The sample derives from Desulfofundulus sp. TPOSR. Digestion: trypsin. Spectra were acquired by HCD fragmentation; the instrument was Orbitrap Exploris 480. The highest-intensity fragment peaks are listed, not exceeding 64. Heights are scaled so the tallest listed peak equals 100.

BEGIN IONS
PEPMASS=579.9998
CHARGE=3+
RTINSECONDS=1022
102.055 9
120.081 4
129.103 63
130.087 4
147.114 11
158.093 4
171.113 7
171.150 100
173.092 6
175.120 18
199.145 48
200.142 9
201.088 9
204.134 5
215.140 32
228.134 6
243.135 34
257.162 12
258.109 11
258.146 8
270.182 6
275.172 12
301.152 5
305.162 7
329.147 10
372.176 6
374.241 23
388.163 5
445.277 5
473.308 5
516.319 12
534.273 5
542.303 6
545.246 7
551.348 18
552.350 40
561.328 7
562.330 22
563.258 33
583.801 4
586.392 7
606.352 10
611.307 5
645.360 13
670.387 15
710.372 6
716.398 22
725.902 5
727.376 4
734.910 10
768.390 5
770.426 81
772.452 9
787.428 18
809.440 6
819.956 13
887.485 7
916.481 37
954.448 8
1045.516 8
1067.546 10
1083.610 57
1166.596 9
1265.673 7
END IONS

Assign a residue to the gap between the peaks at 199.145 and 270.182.
The two peaks differ by 71.037; this matches alanine (A), residue mass 71.037.

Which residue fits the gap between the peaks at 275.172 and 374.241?
The residue mass of valine (V) is 99.068, which matches the gap of 99.069.

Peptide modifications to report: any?
None to report.

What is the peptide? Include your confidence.
1) VVAEGAKPVDGELVVQK (prob. 99%)

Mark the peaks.
y1 +K 147.11 | y2 +Q 275.17 | y3 +V 374.24 | y4 +V 473.31 | y5 +L 586.39 | y7 +GE 772.45 | y8 +D 887.49 | y10 +PV 1083.61 | y10^2 542.30 | y11^2 +K 606.35 | y13^2 +GA 670.39 | y14^2 +E 734.91 | y15^2 +A 770.43 | y16^2 +V 819.96 | b2 +VV 199.15 | b3 +A 270.18 | b13 1265.67 | y1-H2O 129.10 | y1-NH3 130.09 | y2-H2O 257.16 | y2-NH3 258.15 | y14-H2O^2 725.90 | b16-H2O^2 787.43 | a2 171.15 | internal VA 171.11 | internal AE-CO 173.09 | internal AE 201.09 | internal EL-CO 215.14 | internal VQ 228.13 | internal EL 243.14 | internal AEG 258.11 | internal AEGA 329.15 | internal PVDGEL 611.31 | E immonium 102.06